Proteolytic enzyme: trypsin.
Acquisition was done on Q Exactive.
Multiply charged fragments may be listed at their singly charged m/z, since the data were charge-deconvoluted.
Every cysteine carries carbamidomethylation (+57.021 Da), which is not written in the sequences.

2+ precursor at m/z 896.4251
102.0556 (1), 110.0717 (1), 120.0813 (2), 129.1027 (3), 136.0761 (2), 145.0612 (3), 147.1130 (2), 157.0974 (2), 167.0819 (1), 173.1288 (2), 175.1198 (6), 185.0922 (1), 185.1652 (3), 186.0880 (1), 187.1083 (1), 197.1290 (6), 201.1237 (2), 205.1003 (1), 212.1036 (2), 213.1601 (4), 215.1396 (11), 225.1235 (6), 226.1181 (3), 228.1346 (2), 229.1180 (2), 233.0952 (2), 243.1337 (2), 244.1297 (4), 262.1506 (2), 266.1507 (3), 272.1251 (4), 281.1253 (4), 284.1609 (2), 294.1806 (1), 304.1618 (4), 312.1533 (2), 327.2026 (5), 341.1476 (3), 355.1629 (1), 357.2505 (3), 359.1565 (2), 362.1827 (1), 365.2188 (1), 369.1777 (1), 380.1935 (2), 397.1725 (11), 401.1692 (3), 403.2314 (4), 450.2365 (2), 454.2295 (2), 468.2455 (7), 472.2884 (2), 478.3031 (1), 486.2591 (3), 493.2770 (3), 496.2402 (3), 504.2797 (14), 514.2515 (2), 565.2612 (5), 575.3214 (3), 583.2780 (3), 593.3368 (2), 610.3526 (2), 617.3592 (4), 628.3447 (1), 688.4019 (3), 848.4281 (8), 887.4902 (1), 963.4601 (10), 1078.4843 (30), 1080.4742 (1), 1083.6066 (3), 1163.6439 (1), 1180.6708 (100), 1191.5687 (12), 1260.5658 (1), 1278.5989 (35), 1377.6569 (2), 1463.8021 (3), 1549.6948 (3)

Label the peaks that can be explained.
* 175.1198 = y1 +R
* 304.1618 = y2 +E
* 403.2314 = y3 +V
* 504.2797 = y4 +T
* 617.3592 = y5 +I
* 688.4019 = y6 +A
* 848.4281 = y7 +C
* 963.4601 = y8 +D
* 1078.4843 = y9 +D
* 1191.5687 = y10 +I
* 1278.5989 = y11 +S
* 1377.6569 = y12 +V
* 1549.6948 = y14 +N(deam)G
* 243.1337 = b2 +EL
* 514.2515 = b5 +N(deam)GV
* 486.2591 = y4-H2O
* 225.1235 = b2-H2O
* 397.1725 = b4-H2O
* 496.2402 = b5-H2O
* 583.2780 = b6-H2O
* 102.0556 = a1
* 215.1396 = a2
* 129.1027 = internal-GV-CO
* 157.0974 = internal-GV
* 173.1288 = internal-SI-CO
* 187.1083 = internal-VS
* 201.1237 = internal-SI
* 226.1181 = internal-GVS-H2O
* 229.1180 = internal-LN(deam)
* 244.1297 = internal-GVS
* 272.1251 = internal-N(deam)GV
* 359.1565 = internal-N(deam)GVS

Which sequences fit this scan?
ELN(deam)GVSIDDCAITVER (98%)

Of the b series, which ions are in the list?
b2 and b5.